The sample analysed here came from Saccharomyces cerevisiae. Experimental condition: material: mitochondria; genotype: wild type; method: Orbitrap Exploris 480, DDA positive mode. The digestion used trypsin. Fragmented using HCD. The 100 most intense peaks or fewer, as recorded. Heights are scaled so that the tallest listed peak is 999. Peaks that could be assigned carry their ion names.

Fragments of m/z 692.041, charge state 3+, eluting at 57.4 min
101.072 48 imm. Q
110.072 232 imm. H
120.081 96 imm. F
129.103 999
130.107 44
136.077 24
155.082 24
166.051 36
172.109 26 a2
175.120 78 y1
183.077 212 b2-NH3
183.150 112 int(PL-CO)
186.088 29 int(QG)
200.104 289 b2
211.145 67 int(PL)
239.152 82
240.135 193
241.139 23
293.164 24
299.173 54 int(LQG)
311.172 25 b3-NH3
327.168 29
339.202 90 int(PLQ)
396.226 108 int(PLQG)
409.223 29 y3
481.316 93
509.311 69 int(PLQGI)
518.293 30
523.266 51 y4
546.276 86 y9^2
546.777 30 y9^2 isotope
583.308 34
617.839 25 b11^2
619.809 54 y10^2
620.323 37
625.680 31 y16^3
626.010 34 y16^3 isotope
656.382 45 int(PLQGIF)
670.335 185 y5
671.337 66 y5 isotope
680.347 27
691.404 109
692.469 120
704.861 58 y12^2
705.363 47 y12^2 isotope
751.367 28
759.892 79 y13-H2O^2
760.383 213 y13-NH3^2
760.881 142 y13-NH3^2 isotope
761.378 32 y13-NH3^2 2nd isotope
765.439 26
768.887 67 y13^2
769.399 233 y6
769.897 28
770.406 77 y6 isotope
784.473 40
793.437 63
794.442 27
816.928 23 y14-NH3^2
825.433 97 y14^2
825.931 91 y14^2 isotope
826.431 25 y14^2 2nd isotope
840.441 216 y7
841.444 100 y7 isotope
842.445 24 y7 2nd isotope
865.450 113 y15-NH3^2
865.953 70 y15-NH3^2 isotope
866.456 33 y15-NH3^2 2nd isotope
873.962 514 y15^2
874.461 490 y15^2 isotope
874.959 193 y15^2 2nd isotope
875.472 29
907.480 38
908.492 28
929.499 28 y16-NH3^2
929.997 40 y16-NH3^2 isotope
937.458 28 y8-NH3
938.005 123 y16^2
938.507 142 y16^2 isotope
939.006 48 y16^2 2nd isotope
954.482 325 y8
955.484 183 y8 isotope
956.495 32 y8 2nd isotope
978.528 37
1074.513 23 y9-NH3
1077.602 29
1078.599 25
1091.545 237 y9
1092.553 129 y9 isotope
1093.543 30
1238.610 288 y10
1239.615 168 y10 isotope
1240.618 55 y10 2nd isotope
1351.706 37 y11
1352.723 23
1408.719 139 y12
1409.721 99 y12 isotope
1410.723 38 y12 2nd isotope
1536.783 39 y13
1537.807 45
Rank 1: AQKPLQGIFHNAVFNSFR, 99%
Elemental formula: C96H144N28O24
Backbone bonds with an ion: 15 of 17
Organism: Saccharomyces cerevisiae
Termini: one end was not made by the enzyme
Order not shown by the fragments: A1-Q2, S16-F17